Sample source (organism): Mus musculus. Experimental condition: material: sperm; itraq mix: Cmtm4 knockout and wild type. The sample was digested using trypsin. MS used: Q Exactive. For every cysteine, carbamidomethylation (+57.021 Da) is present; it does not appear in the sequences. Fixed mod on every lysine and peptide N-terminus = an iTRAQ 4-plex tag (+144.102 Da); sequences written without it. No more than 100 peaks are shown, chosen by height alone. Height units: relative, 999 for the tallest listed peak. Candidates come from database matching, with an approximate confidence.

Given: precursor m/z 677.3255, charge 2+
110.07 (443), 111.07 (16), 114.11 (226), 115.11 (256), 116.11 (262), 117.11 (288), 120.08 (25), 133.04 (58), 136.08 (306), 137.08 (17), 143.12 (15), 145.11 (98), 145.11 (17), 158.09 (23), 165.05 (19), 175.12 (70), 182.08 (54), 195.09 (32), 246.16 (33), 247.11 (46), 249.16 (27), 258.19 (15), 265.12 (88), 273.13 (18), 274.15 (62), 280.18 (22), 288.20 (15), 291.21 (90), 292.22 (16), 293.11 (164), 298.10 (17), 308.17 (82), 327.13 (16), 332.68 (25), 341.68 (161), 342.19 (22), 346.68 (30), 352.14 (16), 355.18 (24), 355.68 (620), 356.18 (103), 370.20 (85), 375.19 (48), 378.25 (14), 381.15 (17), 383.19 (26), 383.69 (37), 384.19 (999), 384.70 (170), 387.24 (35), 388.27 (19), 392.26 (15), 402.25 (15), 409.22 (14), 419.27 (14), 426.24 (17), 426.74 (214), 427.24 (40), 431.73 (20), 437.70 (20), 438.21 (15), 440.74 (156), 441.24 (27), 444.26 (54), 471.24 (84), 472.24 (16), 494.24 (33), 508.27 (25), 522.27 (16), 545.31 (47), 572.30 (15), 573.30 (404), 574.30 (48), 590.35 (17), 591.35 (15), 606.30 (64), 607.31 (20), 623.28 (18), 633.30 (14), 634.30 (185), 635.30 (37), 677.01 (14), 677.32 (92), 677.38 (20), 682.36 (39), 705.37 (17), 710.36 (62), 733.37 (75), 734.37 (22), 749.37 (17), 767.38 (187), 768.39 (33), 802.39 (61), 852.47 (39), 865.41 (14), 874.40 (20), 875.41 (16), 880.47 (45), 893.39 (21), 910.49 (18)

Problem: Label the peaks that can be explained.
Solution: 182.08 y1 +Y | 274.15 b1 +E | 387.24 b2 +L | 444.26 b3 +G | 573.30 b4 +E | 710.36 b5 +H | 355.68 b5++ | 767.38 b6 +G | 384.19 b6++ | 880.47 b7 +L | 440.74 b7++ | 522.27 b8++ +Y | 293.11 y2-H2O | 346.68 b5-H2O++ | 749.37 b6-H2O | 375.19 b6-H2O++ | 431.73 b7-H2O++ | 246.16 a1 | 545.31 a4 | 682.36 a5 | 852.47 a7 | 195.09 int HG | 308.17 int HGL | 381.15 int GEHG | 471.24 int HGLY | 110.07 immonium H | 136.08 immonium Y | 145.11 cleaved tag | 114.11 reporter ion | 115.11 reporter ion | 116.11 reporter ion | 117.11 reporter ion | 111.07 immonium H isotope | 137.08 immonium Y isotope | 356.18 b5++ isotope | 384.70 b6++ isotope | 441.24 b7++ isotope | 472.24 int HGLY isotope | 574.30 b4 isotope | 768.39 b6 isotope

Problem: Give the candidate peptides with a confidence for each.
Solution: ELGEHGLYEY (99%)

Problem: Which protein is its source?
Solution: Aldehyde dehydrogenase 1A1 (Aldh1a1, P24549), residues 477 to 486; it is shared, with other genes numbering 1.

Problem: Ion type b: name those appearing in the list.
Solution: b1, b2, b3, b4, b5, b6, b7 and b8.

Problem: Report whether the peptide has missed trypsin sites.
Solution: No, none.

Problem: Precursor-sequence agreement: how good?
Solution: Theoretical m/z = 677.3258, thus error = -0.4 ppm.